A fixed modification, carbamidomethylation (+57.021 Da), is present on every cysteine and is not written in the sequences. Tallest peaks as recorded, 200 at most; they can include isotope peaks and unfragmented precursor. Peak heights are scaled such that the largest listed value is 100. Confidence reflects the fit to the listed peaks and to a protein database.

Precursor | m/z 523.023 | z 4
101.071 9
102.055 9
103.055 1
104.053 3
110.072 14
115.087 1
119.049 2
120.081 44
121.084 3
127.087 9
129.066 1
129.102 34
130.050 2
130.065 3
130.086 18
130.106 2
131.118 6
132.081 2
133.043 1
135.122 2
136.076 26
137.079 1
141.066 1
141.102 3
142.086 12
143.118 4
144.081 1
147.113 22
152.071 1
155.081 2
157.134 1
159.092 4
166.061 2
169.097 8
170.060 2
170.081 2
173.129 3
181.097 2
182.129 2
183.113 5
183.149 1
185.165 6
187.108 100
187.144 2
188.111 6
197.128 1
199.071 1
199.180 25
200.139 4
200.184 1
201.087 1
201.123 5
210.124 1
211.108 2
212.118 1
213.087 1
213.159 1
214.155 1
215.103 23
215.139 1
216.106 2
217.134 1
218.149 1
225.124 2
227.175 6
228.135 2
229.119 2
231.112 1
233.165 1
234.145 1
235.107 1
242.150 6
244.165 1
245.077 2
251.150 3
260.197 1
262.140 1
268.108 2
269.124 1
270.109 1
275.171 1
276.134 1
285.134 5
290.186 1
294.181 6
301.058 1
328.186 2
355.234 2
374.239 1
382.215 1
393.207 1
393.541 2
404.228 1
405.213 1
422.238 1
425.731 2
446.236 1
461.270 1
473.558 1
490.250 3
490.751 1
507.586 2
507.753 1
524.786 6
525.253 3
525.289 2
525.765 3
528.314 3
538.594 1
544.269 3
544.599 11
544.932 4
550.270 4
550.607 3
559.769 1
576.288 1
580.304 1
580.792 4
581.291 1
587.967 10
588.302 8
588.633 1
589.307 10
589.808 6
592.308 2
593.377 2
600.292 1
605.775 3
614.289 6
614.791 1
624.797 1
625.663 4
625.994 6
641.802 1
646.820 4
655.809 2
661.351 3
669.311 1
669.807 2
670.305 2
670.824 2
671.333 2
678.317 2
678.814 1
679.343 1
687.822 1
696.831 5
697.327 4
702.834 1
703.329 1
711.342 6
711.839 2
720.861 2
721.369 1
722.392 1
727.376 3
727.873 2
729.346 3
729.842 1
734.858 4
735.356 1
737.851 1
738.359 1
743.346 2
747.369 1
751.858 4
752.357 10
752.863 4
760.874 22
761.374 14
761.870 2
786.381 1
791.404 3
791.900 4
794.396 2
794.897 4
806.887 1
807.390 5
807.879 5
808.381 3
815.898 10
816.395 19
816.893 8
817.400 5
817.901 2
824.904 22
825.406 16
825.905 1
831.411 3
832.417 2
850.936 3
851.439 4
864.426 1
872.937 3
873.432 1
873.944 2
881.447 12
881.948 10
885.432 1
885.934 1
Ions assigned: y1 147.113; y2 294.181; y3 422.238; y8²⁺ 524.786; y9²⁺ 589.307; y9³⁺ 393.207; y10²⁺ 646.820; y11²⁺ 711.342; y12²⁺ 760.874; y12³⁺ 507.586; y13²⁺ 824.904; y13³⁺ 550.270; y14²⁺ 881.447; y14³⁺ 587.967; y15³⁺ 625.663; b2 215.103; b3 328.186; y1-H2O 129.102; y1-NH3 130.086; y3-H2O 404.228; y3-NH3 405.213; y9-H2O²⁺ 580.304; y9-NH3²⁺ 580.792; y11-NH3²⁺ 702.834; y12-NH3²⁺ 752.357; y13-H2O²⁺ 815.898; y13-NH3²⁺ 816.395; y14-NH3²⁺ 872.937; a2 187.108; internal VL-CO 185.165; internal LL-CO 199.180; internal QV-CO 200.139; internal AE 201.087; internal VE-CO 201.123; internal VE-H2O 211.108; internal VL 213.159; internal LQ-CO 214.155; internal LL 227.175; internal QV 228.135; internal VE 229.119; internal LQ 242.150; internal ED 245.077; internal QF 276.134; internal LLQ 355.234; Imm-Q 101.071; Imm-E 102.055; Imm-F 120.081; Imm-F isotope 121.084; a2 isotope 188.111; internal LL-CO isotope 200.184; b2 isotope 216.106; y8²⁺ isotope 525.289; y13³⁺ isotope 550.607; y9-NH3²⁺ isotope 581.291; y14³⁺ isotope 588.302; y14³⁺ 2nd isotope 588.633; y9²⁺ isotope 589.808; y15³⁺ isotope 625.994; y11²⁺ isotope 711.839; y12-NH3²⁺ isotope 752.863; y12²⁺ isotope 761.374; y12²⁺ 2nd isotope 761.870; y13-NH3²⁺ isotope 816.893; y13-NH3²⁺ 2nd isotope 817.400; y13-NH3²⁺ 3rd isotope 817.901; y13²⁺ isotope 825.406; y13²⁺ 2nd isotope 825.905; y14-NH3²⁺ isotope 873.432; y14²⁺ isotope 881.948
First choice: DVLLQVEDERRNAEQFK (high, 99%)
Formula: C89H145N27O31
Calculated mass: 2088.0600 Da
Explained intensity: 64%
Bonds covered: 11 of 16
Taxon: Mus musculus

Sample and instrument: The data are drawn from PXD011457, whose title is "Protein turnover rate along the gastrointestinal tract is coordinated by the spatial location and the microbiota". In terms of species, the sample is from Mus musculus. Sample conditions: fraction: SAX fraction pH 3. The peptides result from digestion with trypsin. Ion dissociation was performed by HCD.